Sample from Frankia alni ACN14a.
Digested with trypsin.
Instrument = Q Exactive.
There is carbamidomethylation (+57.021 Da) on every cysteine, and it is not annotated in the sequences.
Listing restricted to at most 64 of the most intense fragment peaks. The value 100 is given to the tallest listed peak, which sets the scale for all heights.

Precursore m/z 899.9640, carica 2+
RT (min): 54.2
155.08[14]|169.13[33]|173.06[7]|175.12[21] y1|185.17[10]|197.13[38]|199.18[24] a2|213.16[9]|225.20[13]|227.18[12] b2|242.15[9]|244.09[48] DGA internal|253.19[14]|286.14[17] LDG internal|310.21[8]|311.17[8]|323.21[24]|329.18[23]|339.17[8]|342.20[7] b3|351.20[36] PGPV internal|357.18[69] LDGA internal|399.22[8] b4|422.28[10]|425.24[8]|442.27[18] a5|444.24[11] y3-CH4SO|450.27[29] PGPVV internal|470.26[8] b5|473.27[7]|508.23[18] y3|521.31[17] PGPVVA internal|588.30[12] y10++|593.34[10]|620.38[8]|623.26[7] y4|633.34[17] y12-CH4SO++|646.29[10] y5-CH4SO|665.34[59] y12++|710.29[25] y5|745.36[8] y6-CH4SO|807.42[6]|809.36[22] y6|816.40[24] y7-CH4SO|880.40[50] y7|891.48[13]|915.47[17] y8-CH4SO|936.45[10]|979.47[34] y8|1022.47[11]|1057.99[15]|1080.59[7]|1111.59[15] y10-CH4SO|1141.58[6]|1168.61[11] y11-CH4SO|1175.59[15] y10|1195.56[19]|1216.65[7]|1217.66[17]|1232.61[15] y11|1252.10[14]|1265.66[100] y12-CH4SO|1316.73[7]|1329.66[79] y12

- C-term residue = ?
  The residue is arginine (R).

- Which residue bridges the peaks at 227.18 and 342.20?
  The residue mass of aspartate (D) is 115.03, which matches the gap of 115.02.

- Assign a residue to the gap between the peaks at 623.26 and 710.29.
  The spacing comes out at 87.03. That corresponds to serine (S), residue mass 87.03.

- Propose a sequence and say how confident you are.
  * ILDGAPGPVVAVSDWM(+15.99)R [near certain]

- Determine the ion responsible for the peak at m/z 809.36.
  You are looking at y6 at m/z 809.36, which corresponds to the last 6 residues (VSDWMR), charge 1+.

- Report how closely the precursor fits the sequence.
  The error is +2.8 ppm relative to the theoretical m/z of 899.9615.

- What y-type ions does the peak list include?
  y1, y3, y4, y5, y6, y7, y8, y10, y11 and y12.